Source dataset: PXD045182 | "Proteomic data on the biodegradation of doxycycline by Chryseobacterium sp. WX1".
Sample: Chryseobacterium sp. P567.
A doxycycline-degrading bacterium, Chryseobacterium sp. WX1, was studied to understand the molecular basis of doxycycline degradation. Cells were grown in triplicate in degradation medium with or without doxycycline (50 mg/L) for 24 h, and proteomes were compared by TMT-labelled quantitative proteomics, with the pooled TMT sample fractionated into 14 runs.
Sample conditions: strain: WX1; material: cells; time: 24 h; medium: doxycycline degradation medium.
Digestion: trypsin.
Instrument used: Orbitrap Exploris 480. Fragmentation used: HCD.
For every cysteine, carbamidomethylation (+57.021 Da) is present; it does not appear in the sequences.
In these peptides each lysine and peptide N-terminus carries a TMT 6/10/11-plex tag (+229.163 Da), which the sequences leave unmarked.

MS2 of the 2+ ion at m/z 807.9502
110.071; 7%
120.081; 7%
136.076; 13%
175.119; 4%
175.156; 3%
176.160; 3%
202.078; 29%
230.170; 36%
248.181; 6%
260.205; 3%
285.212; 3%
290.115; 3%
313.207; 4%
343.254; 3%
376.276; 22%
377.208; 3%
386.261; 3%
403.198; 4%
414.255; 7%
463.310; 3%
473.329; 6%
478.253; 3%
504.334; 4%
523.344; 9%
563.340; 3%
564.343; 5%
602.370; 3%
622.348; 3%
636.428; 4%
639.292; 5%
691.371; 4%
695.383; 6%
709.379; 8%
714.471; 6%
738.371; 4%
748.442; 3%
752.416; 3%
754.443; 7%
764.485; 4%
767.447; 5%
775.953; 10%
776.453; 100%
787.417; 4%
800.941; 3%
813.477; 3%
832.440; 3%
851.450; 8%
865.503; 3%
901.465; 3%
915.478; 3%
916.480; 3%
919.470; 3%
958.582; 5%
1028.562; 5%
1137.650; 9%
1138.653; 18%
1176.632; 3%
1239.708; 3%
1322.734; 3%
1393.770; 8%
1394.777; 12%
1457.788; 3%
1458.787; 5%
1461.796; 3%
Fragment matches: 376.28 y(1), 523.34 y(2), 636.43 y(3), 764.49 y(4), 1137.65 y(7), 377.21 b(1), 478.25 b(2), 414.26 b(2)-CH4SO, 787.42 b(5)-CH4SO, 915.48 b(6)-CH4SO, 1028.56 b(7)-CH4SO, 775.95 prec-CH4SO^2, 120.08 imm(F), 230.17 intact tag, 916.48 b(6)-CH4SO+i
Candidates:
1. M(+15.99)TPFEQIFK	0.90
Mods: oxidation on M1
Molecular formula: C70[13C]8H121N13[15N]2O19S
Error: -2.1 ppm
Bonds covered: 6 of 8
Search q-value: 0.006
Observed mass: 1613.886 Da
Order not shown by the fragments: P3-E5